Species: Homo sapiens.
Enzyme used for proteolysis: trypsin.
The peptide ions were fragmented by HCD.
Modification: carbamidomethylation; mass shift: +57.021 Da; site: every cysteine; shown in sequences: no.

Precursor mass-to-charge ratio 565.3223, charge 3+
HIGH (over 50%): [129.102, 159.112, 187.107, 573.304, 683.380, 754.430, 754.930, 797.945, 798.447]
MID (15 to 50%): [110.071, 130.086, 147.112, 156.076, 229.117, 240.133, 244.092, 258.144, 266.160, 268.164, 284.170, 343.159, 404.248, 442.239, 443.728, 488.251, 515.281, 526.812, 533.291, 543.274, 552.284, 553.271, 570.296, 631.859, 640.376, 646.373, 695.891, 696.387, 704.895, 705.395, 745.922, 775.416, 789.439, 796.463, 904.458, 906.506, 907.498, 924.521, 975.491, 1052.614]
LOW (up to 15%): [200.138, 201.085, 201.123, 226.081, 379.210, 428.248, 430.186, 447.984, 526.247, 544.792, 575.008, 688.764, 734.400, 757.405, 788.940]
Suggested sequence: VSVENIKQLLQSAHK - 0.99
Modifications: none | Chemical formula: C74H128N22O23 | Calculated monoisotopic mass: 1692.9523 Da | Precursor mass error: -4.2 ppm | Cleavages seen: 12 of 14 | Species: Homo sapiens
What each peak is: imm H 110.071, y1-H2O 129.102, y1-NH3 130.086, y1 147.112, a2 159.112, b2 187.107, int. VE-CO 201.123, int. EN-H2O 226.081, int. VE 229.117, int. EN 244.092, y2-H2O 266.160, b3-H2O 268.164, y2 284.170, int. VEN 343.159, y4 442.239, y9(2+) 526.812, y5-H2O 552.284, y5-NH3 553.271, y5 570.296, y11-NH3(2+) 631.859, y11(2+) 640.376, y6 683.380, y12-H2O(2+) 695.891, y12-NH3(2+) 696.387, y12(2+) 704.895, y12(2+) isotope 705.395, y13-NH3(2+) 745.922, y13(2+) 754.430, y13(2+) isotope 754.930, y14-H2O(2+) 788.940, y14-NH3(2+) 789.439, y7 796.463, y14(2+) 797.945, y14(2+) isotope 798.447, y8-H2O 906.506, y8-NH3 907.498, y8 924.521, y9 1052.614